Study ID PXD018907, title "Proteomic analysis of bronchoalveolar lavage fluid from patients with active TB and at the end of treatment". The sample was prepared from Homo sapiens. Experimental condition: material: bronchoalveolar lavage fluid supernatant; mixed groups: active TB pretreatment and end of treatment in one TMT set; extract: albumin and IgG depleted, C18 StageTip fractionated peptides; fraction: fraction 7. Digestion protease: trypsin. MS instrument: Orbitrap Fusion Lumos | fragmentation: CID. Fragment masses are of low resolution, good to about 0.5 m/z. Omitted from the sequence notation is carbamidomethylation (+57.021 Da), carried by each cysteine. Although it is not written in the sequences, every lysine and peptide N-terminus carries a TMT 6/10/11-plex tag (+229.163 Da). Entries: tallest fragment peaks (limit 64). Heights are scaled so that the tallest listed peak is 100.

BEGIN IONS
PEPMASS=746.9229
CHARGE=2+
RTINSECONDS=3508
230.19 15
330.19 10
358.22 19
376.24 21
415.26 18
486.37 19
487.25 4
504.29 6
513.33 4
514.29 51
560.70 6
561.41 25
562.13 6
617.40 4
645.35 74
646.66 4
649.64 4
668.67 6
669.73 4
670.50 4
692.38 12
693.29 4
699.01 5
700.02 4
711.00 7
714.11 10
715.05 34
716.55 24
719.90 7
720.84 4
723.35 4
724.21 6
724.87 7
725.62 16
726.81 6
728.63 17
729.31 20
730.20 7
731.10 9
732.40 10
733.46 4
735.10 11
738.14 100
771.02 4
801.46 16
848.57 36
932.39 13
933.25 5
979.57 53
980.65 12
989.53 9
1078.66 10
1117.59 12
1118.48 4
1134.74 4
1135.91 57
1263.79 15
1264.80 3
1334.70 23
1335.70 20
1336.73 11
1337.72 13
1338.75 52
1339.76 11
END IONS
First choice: QGVMVGMGQK
Confidence: 0.99
PTMs: only the fixed ones
Formula: C58[13C]8H115N15[15N]2O17S2
Matched intensity: 54%
Cleavages seen: 8 of 9
Neutral mass: 1491.831 Da
Cleavage: one end was not made by the enzyme
Order not shown by the fragments: V5-G6
Ion assignments: {"a1": 330.19, "b1": 358.22, "y1": 376.24, "b2": 415.26, "a3 or y2-H2O": 486.37, "y2": 504.29, "b3": 514.29, "y3": 561.41, "a4": 617.40, "b4": 645.35, "y4": 692.38, "y4 13C": 693.29, "y5-NH3": 732.40, "y5-NH3 13C": 733.46, "p-H2O 2+": 738.14, "b6": 801.46, "y6": 848.57, "b7": 932.39, "b7 13C": 933.25, "y7": 979.57, "y7 13C": 980.65, "b8": 989.53, "y8": 1078.66, "b9": 1117.59, "b9 13C": 1118.48}